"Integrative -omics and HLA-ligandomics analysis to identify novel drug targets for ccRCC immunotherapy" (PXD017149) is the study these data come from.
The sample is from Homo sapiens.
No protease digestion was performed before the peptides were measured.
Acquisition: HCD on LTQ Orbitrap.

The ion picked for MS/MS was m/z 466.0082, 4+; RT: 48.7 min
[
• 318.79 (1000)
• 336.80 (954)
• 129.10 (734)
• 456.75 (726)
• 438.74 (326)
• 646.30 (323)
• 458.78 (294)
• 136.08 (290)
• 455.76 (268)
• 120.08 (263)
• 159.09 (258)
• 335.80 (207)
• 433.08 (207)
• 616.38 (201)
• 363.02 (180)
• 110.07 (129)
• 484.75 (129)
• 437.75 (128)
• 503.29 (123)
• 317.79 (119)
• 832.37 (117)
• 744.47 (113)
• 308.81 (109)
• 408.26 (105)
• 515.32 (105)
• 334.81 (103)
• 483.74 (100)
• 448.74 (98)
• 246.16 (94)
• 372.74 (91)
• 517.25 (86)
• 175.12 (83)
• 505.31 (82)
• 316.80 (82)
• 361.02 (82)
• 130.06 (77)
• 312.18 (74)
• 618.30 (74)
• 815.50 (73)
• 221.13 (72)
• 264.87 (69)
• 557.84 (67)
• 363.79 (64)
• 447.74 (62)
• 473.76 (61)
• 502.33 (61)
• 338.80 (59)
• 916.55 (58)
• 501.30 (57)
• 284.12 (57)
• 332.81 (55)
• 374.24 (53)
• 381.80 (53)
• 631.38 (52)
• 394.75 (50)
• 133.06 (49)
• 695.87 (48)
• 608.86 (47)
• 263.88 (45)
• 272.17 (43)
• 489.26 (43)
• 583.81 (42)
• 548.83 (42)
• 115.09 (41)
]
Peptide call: SARAMEWITAKLKEAR, probability 99%
Mods: none
Chemical formula: C81H137N25O23S
Calculated mass: 1860.0040 Da
Cleavages seen: 10 of 15
Protein: ATP-dependent 6-phosphofructokinase, platelet type (PFKP, Q01813)
Residues: 690-705
Organism: Homo sapiens
Precursor neutral mass: 1860.004 Da
Residues the ladder does not order: S1-M5, K13-E14
What each peak is: 175.12 y1 | 246.16 y2 | 503.29 y4 | 616.38 y5 | 744.47 y6 | 372.74 y6 2+ | 815.50 y7 | 408.26 y7 2+ | 916.55 y8 | 458.78 y8 2+ | 515.32 y9 2+ | 517.25 b5 | 646.30 b6 | 832.37 b7 | 489.26 a5 | 618.30 a6 | 159.09 Imm-W